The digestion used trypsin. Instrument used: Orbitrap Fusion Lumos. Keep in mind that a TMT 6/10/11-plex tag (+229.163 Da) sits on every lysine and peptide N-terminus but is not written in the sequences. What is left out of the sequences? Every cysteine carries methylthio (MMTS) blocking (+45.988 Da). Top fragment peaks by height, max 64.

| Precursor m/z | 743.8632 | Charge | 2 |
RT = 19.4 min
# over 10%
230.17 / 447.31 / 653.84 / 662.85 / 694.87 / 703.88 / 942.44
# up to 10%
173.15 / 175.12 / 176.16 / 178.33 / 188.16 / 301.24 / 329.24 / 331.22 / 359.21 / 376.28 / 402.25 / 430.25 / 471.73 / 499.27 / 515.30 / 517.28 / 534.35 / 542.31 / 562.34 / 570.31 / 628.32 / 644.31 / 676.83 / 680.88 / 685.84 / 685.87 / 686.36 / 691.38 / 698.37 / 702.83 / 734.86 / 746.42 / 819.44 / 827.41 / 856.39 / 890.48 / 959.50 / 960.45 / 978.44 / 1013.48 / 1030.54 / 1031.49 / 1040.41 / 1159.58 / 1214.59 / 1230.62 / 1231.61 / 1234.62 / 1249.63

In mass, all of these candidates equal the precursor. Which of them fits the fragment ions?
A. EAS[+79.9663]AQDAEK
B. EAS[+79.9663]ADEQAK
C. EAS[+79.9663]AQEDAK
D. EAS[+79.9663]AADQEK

Selected: C, EAS[+79.9663]AQEDAK. Matched b and y ions stand at 6 for A, 7 for B, 9 for C and 5 for D.

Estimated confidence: 99%
Fragment ions: 230.17 = tag ion, 331.22 = a1, 359.21 = b1, 376.28 = y1, 402.25 = a2, 430.25 = b2, 447.31 = y2, 499.27 = b3-H3PO4, 562.34 = y3, 570.31 = b4-H3PO4, 691.38 = y4, 694.87 = precursor-H3PO4++, 698.37 = b5-H3PO4, 734.86 = precursor-H2O++, 819.44 = y5, 827.41 = b6-H3PO4, 890.48 = y6, 942.44 = b7-H3PO4, 959.50 = y7-H3PO4, 1013.48 = b8-H3PO4, 1030.54 = y8-H3PO4, 1040.41 = b7